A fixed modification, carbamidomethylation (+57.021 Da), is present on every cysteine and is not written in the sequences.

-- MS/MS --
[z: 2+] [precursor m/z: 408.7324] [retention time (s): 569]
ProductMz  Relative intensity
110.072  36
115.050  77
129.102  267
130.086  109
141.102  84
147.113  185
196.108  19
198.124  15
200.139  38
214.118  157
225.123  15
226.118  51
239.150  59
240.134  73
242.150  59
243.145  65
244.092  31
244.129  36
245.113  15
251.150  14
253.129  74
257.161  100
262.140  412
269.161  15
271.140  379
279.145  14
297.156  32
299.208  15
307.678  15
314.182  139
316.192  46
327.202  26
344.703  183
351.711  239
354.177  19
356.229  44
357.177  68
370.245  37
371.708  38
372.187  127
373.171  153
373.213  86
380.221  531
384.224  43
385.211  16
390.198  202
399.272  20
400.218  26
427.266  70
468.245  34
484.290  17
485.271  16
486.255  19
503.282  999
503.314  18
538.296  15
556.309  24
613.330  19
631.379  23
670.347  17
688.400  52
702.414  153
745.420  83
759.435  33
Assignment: KANIGEGK
Estimated confidence: about even
Next best: KAINGEGK - less likely
The peaks leave doubt about the order of one residue pair.
Peak annotations (top candidate): {"129.102": "y1-18", "130.086": "y1-17", "147.113": "y1", "200.139": "b2", "244.092": "GEG internal", "297.156": "b3-17", "314.182": "b3", "357.177": "IGEG internal", "372.187": "y4-18", "373.171": "y4-17", "390.198": "y4", "399.272": "a4", "400.218": "precursor-17^2+", "427.266": "b4", "484.290": "b5", "485.271": "y5-18", "486.255": "y5-17", "503.282": "y5", "613.330": "b6", "670.347": "b7"}

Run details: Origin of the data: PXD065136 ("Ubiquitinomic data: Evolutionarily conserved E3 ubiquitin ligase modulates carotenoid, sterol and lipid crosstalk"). The sample analysed here came from Phaffia rhodozyma. Sample details: strain: CBS 6938; genotype: wild type; material: cells; time: 12 h culture; extract: K-ε-GG ubiquitin remnant peptide enrichment. The proteins were cleaved with trypsin. Instrument: Q Exactive HF-X, HCD.